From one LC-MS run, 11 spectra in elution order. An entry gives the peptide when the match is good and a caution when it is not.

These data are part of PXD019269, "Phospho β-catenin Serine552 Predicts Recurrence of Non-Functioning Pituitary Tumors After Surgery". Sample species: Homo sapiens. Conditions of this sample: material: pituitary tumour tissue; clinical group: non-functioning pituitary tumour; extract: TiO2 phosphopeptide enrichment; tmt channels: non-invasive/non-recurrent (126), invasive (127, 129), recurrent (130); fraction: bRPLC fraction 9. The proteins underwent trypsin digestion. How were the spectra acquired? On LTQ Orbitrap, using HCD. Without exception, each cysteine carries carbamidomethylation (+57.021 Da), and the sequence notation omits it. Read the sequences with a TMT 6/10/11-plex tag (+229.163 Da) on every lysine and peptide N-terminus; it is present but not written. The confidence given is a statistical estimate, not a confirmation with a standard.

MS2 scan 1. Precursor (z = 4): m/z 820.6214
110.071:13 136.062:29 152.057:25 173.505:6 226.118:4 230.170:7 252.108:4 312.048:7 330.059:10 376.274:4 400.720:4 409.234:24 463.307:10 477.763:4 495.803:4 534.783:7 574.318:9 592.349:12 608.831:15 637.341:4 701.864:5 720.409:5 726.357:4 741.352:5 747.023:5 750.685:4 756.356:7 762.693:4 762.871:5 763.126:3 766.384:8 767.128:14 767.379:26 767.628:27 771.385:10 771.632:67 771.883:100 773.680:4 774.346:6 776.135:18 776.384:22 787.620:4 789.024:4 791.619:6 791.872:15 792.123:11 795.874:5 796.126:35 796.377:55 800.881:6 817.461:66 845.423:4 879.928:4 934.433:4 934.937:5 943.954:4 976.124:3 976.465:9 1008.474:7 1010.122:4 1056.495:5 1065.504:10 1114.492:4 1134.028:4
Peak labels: 376.274 y1 +K | 463.307 y2 +S | 592.349 y3 +E | 720.409 y4 +Q | 817.461 y5 +P | 409.234 y5++ | 477.763 y6++ +H | 534.783 y7++ +N | 574.318 b6++ | 400.720 y5-NH3++ | 726.357 y11-H3PO4++ | 934.433 y15-H3PO4++ | 608.831 b7-H3PO4++ | 637.341 b8-H3PO4++ | 701.864 b9-H3PO4++ | 766.384 b10-H3PO4++ | 845.423 b12-H3PO4++ | 1114.492 b16-H3PO4++ | 796.126 p-H3PO4++++ | 110.071 imm(H) | 230.170 tag ion | 796.377 p-H3PO4++++ isotope | 934.937 y15-H3PO4++ isotope
Peptide: EKSSQES(ph)GEETGS(ph)QENHPQESK
ID confidence: moderate, 75%
Lower-ranked matches: EKSS(ph)QESGEETGS(ph)QENHPQESK (very low, 10%); EKS(ph)SQESGEETGS(ph)QENHPQESK (very low, 10%)
The peaks do not settle the modification site.
From protein: Secretogranin-1 (CHGB, P05060)

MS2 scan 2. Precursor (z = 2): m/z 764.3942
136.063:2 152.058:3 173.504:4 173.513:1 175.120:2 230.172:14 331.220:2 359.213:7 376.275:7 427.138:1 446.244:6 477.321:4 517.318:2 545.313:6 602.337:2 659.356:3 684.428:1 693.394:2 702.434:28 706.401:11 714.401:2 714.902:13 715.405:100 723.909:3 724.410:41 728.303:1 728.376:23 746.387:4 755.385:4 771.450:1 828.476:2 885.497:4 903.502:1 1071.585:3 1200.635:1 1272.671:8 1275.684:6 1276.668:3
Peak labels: 376.275 y1 +K | 477.321 y2 +T | 702.434 y4 +PQ | 359.213 b1 +E | 446.244 b2 +S | 545.313 b3 +V | 602.337 b4 +G | 659.356 b5 +G | 684.428 y4-H2O | 771.450 y5-H3PO4 | 828.476 y6-H3PO4 | 885.497 y7-H3PO4 | 728.376 b6-H3PO4 | 331.220 a1 | 517.318 a3 | 715.405 p-H3PO4++ | 755.385 p-H2O++
Peptide: ESVGGS(ph)PQTK
ID confidence: very high, 99%
Modifications: phosphorylation on S6; Theoretical neutral mass: 1526.7747 Da; Matched intensity: 62%; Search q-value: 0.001; From protein: Dematin (DMTN, Q08495); Stretches of unproven order: P7-Q8

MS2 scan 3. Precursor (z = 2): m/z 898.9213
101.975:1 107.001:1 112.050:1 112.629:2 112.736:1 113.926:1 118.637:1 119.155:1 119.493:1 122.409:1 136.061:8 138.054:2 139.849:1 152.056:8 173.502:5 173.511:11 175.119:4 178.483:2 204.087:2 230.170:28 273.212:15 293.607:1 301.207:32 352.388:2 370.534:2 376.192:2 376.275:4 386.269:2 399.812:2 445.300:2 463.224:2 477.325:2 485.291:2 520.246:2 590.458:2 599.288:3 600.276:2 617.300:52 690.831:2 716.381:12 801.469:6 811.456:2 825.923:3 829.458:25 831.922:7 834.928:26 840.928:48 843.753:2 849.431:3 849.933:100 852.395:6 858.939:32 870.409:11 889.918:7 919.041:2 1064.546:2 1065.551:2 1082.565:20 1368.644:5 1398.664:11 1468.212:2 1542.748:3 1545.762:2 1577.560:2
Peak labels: 175.119 y1 +R | 376.192 y3 +NS | 463.224 y4 +S | 520.246 y5 +G | 617.300 y6 +P | 301.207 b1 +A | 485.291 b3 +PS | 716.381 b6 +GSS | 829.458 b7 +L | 599.288 y6-H2O | 600.276 y6-NH3 | 870.409 y9-H3PO4 | 1398.664 y15-H3PO4 | 811.456 b7-H2O | 1082.565 b10-H3PO4 | 273.212 a1 | 801.469 a7 | 849.933 p-H3PO4++ | 889.918 p-H2O++ | 230.170 tag ion
Peptide: APSGSSLPSS(ph)PGSNSR
ID confidence: high, 90%
Lower-ranked matches: APSGSSLPS(ph)SPGSNSR (very low, 5%)
The peaks do not settle the modification site.
Modifications: phosphorylation on S10; Theoretical neutral mass: 1795.8305 Da; Matched intensity: 60%; From protein: BTB/POZ domain-containing protein 9 (BTBD9, Q96Q07); Stretches of unproven order: P2-S3, G4-S6, P8-S10, N14-S15

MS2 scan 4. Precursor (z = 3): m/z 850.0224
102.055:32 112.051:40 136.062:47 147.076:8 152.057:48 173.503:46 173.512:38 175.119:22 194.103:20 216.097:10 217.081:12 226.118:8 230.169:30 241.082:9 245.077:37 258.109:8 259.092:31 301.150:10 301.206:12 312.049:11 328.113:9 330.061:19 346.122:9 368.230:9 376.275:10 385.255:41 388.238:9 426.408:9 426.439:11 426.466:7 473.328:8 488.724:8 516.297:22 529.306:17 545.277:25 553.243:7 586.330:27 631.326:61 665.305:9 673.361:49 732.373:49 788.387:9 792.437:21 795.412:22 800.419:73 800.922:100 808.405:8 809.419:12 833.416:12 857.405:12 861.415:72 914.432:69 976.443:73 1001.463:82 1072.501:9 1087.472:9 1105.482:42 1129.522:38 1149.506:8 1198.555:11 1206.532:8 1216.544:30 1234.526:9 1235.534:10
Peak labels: 175.119 y1 +R | 385.255 y3 +PL | 529.306 y5 +GS | 586.330 y6 +G | 673.361 y7 +S | 788.387 y8 +D | 301.206 b1 +A | 388.238 b2 +S | 516.297 b3 +Q | 631.326 b4 +D | 732.373 b5 +T | 861.415 b6 +E | 976.443 b7 +D | 1105.482 b8 +E | 1234.526 b9 +E | 368.230 y3-NH3 | 857.405 y9-H3PO4 | 914.432 y10-H3PO4 | 1001.463 y11-H3PO4 | 1072.501 y12-H3PO4 | 1129.522 y13-H3PO4 | 1216.544 y14-H3PO4 | 1087.472 b8-H2O | 833.416 a6 | 1206.532 a9 | 216.097 int. SQ | 217.081 int. DT | 241.082 int. EE-H2O | 245.077 int. ED | 259.092 int. EE | 328.113 int. DTE-H2O | 346.122 int. DTE | 102.055 imm(E) | 230.169 tag ion | 1235.534 b9 isotope
Peptide: ASQDTEDEESGASGS(ph)DSGGSPLR
ID confidence: very high, 98%
Modifications: phosphorylation on S15; Theoretical neutral mass: 2547.0449 Da; Matched intensity: 60%; From protein: Protein CASC3 (CASC3, O15234); Stretches of unproven order: S10-S15, G19-S20, P21-L22

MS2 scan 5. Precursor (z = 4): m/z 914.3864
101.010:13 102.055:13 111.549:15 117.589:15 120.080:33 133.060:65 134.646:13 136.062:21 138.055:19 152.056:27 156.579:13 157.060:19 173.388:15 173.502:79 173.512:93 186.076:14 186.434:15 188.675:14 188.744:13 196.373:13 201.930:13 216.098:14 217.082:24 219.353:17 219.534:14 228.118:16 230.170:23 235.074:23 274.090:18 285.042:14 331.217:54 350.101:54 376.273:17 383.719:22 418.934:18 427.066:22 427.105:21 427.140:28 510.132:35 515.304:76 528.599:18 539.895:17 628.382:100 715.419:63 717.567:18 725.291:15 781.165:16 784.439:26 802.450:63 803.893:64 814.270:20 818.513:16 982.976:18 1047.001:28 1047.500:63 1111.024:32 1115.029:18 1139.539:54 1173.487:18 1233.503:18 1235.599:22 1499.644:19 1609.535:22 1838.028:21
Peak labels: 133.060 y1 +N | 814.270 y7 | 331.217 b1 +T | 515.304 b3 +PS | 628.382 b4 +L | 715.419 b5 +S | 802.450 b6 +S | 1235.599 b11 | 803.893 b15++ | 982.976 b19++ | 1047.001 b20++ +Q | 1111.024 b21++ +Q | 1139.539 b22++ +G | 216.098 y2-H2O | 217.082 y2-NH3 | 784.439 b6-H2O | 235.074 int. SM(ox) | 350.101 int. SM(ox)D | 510.132 int. CSM(ox)D | 102.055 imm(E) | 120.080 imm(F) | 230.170 tag ion | 1047.500 b20++ isotope
Peptide: TPSLSSSGSSDGGTRPSSSQQGFGDDEACSM(ox)DTN
ID confidence: high, 90%
Modifications: oxidation on M31; Theoretical neutral mass: 3653.5169 Da; Matched intensity: 53%; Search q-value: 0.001; From protein: Ubiquitin carboxyl-terminal hydrolase 4 (USP4, Q13107); Stretches of unproven order: P2-S3, S7-D11, G12-R15, P16-S19, F23-E27, A28-T33

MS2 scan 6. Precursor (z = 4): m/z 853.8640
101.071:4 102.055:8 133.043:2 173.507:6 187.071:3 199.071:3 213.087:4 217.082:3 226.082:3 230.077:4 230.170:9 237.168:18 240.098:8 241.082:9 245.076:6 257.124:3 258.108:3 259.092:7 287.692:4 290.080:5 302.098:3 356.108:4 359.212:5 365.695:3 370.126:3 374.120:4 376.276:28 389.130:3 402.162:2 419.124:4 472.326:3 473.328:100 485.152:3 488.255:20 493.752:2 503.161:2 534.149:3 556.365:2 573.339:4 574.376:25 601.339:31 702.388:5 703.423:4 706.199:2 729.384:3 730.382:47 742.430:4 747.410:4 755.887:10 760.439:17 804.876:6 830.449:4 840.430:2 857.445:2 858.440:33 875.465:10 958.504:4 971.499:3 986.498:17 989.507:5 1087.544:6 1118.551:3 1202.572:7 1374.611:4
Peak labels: 376.276 y1 +K | 473.328 y2 +P | 237.168 y2++ | 574.376 y3 +T | 287.692 y3++ | 703.423 y4 +E | 760.439 y5 +G | 875.465 y6 +D | 989.507 y7 +N | 1118.551 y8 +E | 359.212 b1 +E | 488.255 b2 +E | 601.339 b3 +L | 730.382 b4 +E | 858.440 b5 +Q | 986.498 b6 +Q | 1087.544 b7 +T | 1202.572 b8 +D | 1374.611 b10 +GD | 556.365 y3-H2O | 742.430 y5-H2O | 971.499 y7-H2O | 840.430 b5-H2O | 573.339 a3 | 702.388 a4 | 830.449 a5 | 958.504 a6 | 187.071 int. GE | 199.071 int. TD-H2O | 217.082 int. TD | 230.077 int. ND | 240.098 int. EQ-H2O | 241.082 int. EE-H2O | 245.076 int. ED | 257.124 int. QQ | 258.108 int. EQ | 259.092 int. EE | 290.080 int. CE | 302.098 int. DGE | 356.108 int. EED-H2O | 374.120 int. EED | 389.130 int. TDGD | 402.162 int. QTDG | 419.124 int. CEE | 503.161 int. EEDE | 534.149 int. DCEE | 101.071 imm(Q) | 102.055 imm(E) | 133.043 imm(C(cam)) | 230.170 tag ion
Peptide: EELEQQTDGDCEEDEEEENDGETPK
ID confidence: very high, 99%
Modifications: only the fixed ones; Theoretical neutral mass: 3411.4309 Da; Matched intensity: 90%; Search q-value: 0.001; From protein: Translocation protein SEC62 (SEC62, Q99442); Stretches of unproven order: G9-D10, C11-E17

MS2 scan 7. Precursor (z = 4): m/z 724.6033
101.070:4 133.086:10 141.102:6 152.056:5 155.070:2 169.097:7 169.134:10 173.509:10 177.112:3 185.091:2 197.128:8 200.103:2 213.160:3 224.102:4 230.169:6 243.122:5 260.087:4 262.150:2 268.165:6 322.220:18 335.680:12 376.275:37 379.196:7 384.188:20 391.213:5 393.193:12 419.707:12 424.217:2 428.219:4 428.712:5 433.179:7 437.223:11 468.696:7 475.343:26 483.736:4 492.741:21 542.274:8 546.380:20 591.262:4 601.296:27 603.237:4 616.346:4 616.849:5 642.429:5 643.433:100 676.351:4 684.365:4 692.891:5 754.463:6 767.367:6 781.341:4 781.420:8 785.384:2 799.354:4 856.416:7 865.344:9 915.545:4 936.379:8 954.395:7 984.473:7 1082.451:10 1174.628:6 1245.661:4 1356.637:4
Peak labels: 376.275 y1 +K | 475.343 y2 +V | 546.380 y3 +A | 643.433 y4 +P | 322.220 y4++ | 915.545 y7 +GSQ | 1174.628 y10 +GSD | 1245.661 y11 +A | 954.395 b7 | 1082.451 b8 +Q | 754.463 y5-NH3 | 601.296 b4-H3PO4 | 785.384 b6-H3PO4 | 865.344 b6-H2O | 856.416 b7-H3PO4 | 936.379 b7-H2O | 984.473 b8-H3PO4 | 1356.637 b12-H3PO4 | 141.102 int. PA-CO | 169.097 int. PA | 169.134 int. PV-CO | 185.091 int. PS | 197.128 int. PV | 200.103 int. AQ | 260.087 int. GSD | 268.165 int. PVA | 384.188 int. PSAQ | 101.070 imm(Q) | 230.169 tag ion
Peptide: ACAS(ph)PSAQVEGSPVAGSDGSQPAVK
ID confidence: very high, 99%
Modifications: phosphorylation on S4; Theoretical neutral mass: 2894.3887 Da; Matched intensity: 63%; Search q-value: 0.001; From protein: Leucine-rich repeat and WD repeat-containing protein 1 (LRWD1, Q9UFC0); Stretches of unproven order: A1-A7, V9-V14, G16-D18, G19-Q21

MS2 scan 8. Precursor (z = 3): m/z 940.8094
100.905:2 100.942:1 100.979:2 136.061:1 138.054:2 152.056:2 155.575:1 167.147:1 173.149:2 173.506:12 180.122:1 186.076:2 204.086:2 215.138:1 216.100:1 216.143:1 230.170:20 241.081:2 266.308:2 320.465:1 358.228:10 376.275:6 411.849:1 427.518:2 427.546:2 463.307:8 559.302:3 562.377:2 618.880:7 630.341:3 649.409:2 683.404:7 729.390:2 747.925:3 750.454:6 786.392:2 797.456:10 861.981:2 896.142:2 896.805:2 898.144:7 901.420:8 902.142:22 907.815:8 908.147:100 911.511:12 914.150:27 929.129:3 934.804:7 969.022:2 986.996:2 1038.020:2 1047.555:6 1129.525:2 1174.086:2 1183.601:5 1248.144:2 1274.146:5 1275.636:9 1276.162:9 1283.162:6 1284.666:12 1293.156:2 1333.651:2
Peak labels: 376.275 y1 +K | 463.307 y2 +S | 562.377 y3 +V | 649.409 y4 +S | 750.454 y5 +T | 618.880 y7++ +KE | 683.404 y8++ +E | 747.925 y9++ +E | 797.456 y10++ +V | 861.981 y11++ +E | 911.511 y12++ +V | 969.022 y13++ +D | 358.228 b1 +Q | 559.302 b3 +SN | 630.341 b4 +A | 786.392 b6-H3PO4 | 901.420 b7-H3PO4 | 1129.525 b9-H3PO4 | 986.996 b14-H3PO4++ | 1174.086 b18-H3PO4++ | 908.147 p-H3PO4+++ | 934.804 p-H2O+++ | 230.170 tag ion
Peptide: QSNASS(ph)DVEVEEKETSVSK
ID confidence: low, 55%
Lower-ranked matches: QSNAS(ph)SDVEVEEKETSVSK (low, 45%)
The peaks do not settle the modification site.
From protein: PC4 and SFRS1-interacting protein (PSIP1, O75475)

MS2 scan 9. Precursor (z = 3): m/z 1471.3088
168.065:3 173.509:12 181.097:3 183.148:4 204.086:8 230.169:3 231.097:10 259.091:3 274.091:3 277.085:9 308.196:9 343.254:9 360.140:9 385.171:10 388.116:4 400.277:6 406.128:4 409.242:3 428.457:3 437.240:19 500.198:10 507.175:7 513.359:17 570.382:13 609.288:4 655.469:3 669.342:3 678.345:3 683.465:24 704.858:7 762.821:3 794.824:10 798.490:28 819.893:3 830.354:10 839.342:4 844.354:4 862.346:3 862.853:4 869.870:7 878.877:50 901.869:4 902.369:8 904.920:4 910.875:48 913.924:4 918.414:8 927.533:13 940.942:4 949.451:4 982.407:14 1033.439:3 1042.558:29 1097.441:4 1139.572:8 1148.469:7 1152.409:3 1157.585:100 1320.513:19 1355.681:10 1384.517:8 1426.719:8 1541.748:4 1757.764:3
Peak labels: 982.407 y8 | 1097.441 y9 +D | 1384.517 y12 +GDD | 862.346 y15++ +PLE | 910.875 y16++ +P | 343.254 b1 +L | 400.277 b2 +G | 513.359 b3 +L | 570.382 b4 +G | 683.465 b5 +I | 798.490 b6 +D | 927.533 b7 +E | 1042.558 b8 +D | 1157.585 b9 +D | 1355.681 b11 +PT | 1426.719 b12 +A | 1541.748 b13 +D | 918.414 y8-CH4SO | 1033.439 y9-CH4SO | 1148.469 y10-CH4SO | 1320.513 y12-CH4SO | 830.354 y15-CH4SO++ | 878.877 y16-CH4SO++ | 901.869 y16-H2O++ | 902.369 y16-NH3++ | 1139.572 b9-H2O | 655.469 a5 | 231.097 int. TE | 259.091 int. EE | 277.085 int. EM(ox) | 308.196 int. PPL | 360.140 int. TEE | 385.171 int. DPTA | 388.116 int. EEM(ox)-H2O | 406.128 int. EEM(ox) | 437.240 int. PPLE | 500.198 int. PTADD | 507.175 int. TEEM(ox) | 609.288 int. PPLEGD | 230.169 tag ion | 862.853 y15++ isotope
Peptide: LGLGIDEDDPTADDTSAAVTEEM(ox)PPLEGDDDTSRM(ox)EEVD
ID confidence: high, 90%
Modifications: oxidation on M23 and oxidation on M35; Theoretical neutral mass: 4410.9053 Da; Matched intensity: 84%; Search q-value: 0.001; From protein: Heat shock protein HSP 90-alpha (HSP90AA1, P07900); Stretches of unproven order: P10-T11, D14-M23, P25-E27, G28-D30, T32-D39

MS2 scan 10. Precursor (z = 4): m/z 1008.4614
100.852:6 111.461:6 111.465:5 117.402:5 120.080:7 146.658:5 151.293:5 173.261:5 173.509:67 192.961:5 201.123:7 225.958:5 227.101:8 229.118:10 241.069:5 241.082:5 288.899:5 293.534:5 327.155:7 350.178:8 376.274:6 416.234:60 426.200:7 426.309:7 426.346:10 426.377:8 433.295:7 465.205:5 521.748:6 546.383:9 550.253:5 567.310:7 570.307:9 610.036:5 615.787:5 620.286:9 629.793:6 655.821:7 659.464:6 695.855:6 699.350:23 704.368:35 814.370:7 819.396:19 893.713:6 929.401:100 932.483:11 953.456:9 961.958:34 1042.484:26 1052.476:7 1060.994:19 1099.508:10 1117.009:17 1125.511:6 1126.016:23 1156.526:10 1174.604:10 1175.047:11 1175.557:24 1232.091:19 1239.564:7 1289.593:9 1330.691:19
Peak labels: 704.368 y6 | 819.396 y7 +D | 932.483 y8 +L | 1174.604 y10 +EL | 1330.691 y12 +GV | 961.958 y17++ | 416.234 b2 +AD | 570.307 b4 +PG | 699.350 b5 +E | 814.370 b6 +D | 929.401 b7 +D | 1042.484 b8 +L | 1099.508 b9 +G | 1156.526 b10 +G | 953.456 y17-NH3++ | 1060.994 y19-H3PO4++ | 1125.511 y20-H3PO4++ | 1175.047 y21-H3PO4++ | 1239.564 b11-H2O | 201.123 int. TV | 227.101 int. EP | 229.118 int. DL | 1175.557 y21-H3PO4++ isotope
Peptide: ADPGEDDLGGTVDIVES(ph)EPENDHGVELLDQNSSIR
ID confidence: high, 95%
Modifications: phosphorylation on S17; Theoretical neutral mass: 4029.8167 Da; Matched intensity: 57%; Stretches of unproven order: A1-D2, P3-G4, T11-E18, P19-H23, G24-V25, E26-L27, Q30-R35

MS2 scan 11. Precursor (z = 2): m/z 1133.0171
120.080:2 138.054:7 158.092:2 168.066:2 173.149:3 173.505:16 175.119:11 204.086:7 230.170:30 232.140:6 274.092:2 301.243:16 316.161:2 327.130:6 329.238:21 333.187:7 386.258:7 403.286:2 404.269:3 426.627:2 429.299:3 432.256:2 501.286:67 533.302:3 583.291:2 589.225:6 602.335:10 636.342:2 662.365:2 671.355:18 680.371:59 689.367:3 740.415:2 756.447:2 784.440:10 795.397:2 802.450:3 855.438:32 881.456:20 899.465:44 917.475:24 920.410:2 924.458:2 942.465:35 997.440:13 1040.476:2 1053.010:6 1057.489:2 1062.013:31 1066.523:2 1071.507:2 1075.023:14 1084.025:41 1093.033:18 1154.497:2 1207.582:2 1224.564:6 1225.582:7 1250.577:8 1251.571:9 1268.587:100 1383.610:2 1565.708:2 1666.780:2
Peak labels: 175.119 y1 +R | 232.140 y2 +G | 333.187 y3 +T | 432.256 y4 +V | 533.302 y5 +T | 680.371 y6 +F | 795.397 y7 +D | 942.465 y8 +F | 1057.489 y9 +D | 1268.587 y11 +PN | 1383.610 y12 +D | 329.238 b1 +V | 386.258 b2 +G | 501.286 b3 +D | 602.335 b4 +T | 997.440 b7 +S(ph)LD | 158.092 y1-NH3 | 316.161 y3-NH3 | 662.365 y6-H2O | 924.458 y8-H2O | 1250.577 y11-H2O | 1251.571 y11-NH3 | 1565.708 y14-H3PO4 | 1666.780 y15-H3PO4 | 671.355 b5-H3PO4 | 784.440 b6-H3PO4 | 899.465 b7-H3PO4 | 1225.582 b10-H3PO4 | 301.243 a1 | 1084.025 p-H3PO4++ | 327.130 int. DPN | 589.225 int. PNDFD | 120.080 imm(F) | 230.170 tag ion
Peptide: VGDTS(ph)LDPNDFDFTVTGR
ID confidence: very high, 99%
Modifications: phosphorylation on S5; Theoretical neutral mass: 2264.0201 Da; Matched intensity: 71%; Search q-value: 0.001; From protein: Methyl-CpG-binding protein 2 (MECP2, P51608); Stretches of unproven order: S5-L6, P8-N9